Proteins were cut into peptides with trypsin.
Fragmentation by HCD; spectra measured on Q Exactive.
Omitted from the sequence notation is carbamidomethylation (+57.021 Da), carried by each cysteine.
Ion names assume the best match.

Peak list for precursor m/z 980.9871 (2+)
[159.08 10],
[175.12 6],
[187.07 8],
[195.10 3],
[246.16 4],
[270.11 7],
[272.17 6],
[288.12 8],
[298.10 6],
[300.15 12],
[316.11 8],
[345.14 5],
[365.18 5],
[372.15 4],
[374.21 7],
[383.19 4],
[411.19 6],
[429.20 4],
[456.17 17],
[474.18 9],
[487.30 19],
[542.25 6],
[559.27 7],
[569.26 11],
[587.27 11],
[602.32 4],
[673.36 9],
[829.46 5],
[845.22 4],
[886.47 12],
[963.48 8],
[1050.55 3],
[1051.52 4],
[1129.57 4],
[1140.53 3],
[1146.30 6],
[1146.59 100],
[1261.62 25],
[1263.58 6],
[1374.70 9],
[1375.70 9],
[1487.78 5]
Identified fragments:
- 175.12: y1
- 246.16: y2
- 374.21: y3
- 487.30: y4
- 602.32: y5
- 673.36: y6
- 829.46: y8
- 886.47: y9
- 1146.59: y11
- 1261.62: y12
- 1374.70: y13
- 1487.78: y14
- 159.08: b2
- 288.12: b3
- 345.14: b4
- 474.18: b5
- 587.27: b6
- 1129.57: y11-NH3
- 270.11: b3-H2O
- 456.17: b5-H2O
- 569.26: b6-H2O
- 559.27: a6
- 187.07: int EG
- 298.10: int EGE-H2O
- 300.15: int GEL
- 316.11: int EGE
- 429.20: int EGEL
- 1375.70: y13 iso1
Proposed sequence: SAEGELIDPYGGVADLQAR (0.99)
PTMs: none; Molecular formula: C84H133N23O31; Monoisotopic mass: 1959.9538 Da; Error: +3.0 ppm